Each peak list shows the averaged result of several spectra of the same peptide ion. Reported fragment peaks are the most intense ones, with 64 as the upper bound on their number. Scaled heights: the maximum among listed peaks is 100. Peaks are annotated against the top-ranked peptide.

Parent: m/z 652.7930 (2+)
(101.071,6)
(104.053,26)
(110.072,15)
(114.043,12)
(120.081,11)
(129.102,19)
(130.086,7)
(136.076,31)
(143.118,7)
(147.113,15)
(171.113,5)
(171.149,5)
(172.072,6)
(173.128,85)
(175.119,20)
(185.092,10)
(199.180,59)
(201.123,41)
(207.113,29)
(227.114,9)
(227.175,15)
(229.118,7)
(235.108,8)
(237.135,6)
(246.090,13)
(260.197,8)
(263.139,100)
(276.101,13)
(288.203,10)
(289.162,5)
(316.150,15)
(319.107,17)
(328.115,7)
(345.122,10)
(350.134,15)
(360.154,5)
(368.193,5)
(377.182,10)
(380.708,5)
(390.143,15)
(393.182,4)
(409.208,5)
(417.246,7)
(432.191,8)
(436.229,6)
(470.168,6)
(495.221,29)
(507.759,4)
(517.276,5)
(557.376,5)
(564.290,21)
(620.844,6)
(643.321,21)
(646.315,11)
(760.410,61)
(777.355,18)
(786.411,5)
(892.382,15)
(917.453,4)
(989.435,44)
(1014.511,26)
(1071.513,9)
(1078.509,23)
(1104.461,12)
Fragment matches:
y1 +R: 175.12
y2 +L: 288.20
y3 +E: 417.25
y5 +ND: 646.32
y6 +M: 777.36
y7 +D: 892.38
y8 +P: 989.44
y8²⁺: 495.22
y9 +D: 1104.46
b2 +SL: 201.12
b3 +D: 316.15
a2: 173.13
internal DPD: 328.12
M immonium: 104.05
Rank 1: SLDPDMNDELR
Conf.: almost certain
Close rivals: none in contention
Mods: none
Elemental formula: C52H85N15O22S
Calculated mass: 1303.5714 Da
Bonds covered: 8 of 10
From protein: Cell division protein FtsZ (ftsZ, P0A9A6)
Order not fixed by the main ion series: S1-L2, N7-D8

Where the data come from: Source species: Escherichia coli. Tandem mass spectra were obtained by HCD.